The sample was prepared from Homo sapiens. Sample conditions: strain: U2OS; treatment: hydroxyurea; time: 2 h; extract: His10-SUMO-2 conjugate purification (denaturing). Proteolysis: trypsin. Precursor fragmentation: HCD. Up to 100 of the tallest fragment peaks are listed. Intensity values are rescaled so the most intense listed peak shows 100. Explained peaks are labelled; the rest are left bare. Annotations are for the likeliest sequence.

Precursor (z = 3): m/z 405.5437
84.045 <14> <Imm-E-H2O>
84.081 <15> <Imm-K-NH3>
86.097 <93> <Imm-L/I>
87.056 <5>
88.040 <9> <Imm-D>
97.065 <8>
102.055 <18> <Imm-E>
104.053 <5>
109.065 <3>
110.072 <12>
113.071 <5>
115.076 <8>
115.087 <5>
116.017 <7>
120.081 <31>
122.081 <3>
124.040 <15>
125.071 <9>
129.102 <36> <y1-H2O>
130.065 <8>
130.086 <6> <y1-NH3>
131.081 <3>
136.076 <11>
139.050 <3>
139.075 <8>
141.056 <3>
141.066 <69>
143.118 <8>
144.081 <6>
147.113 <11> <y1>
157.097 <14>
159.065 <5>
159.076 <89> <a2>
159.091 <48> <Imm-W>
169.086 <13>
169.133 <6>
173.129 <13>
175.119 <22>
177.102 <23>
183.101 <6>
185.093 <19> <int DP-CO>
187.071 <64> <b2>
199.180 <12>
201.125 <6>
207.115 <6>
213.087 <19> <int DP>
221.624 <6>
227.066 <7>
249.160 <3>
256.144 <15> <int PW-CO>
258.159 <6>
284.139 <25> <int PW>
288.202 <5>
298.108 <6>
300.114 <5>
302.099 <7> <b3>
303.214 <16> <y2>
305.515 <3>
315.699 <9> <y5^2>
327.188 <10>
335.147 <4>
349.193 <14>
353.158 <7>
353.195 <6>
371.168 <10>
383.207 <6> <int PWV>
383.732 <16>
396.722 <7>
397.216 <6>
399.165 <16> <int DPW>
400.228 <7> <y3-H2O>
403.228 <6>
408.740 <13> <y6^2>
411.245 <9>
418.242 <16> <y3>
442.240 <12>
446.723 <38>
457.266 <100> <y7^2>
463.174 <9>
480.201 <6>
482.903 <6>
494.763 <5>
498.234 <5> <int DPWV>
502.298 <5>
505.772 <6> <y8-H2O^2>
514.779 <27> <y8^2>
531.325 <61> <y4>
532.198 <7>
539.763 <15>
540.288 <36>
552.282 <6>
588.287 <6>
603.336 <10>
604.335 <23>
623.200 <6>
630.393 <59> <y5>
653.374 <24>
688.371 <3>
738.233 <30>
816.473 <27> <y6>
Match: GEDPWVLDRK (99%)
PTMs: none | Formula: C54H83N15O17 | Calculated mass: 1213.6091 Da | Precursor mass error: +0.1 ppm | Intensity explained: 54% | Source protein: Zinc finger protein 250 (ZNF250, P15622) | Residues the ladder does not order: G1-E2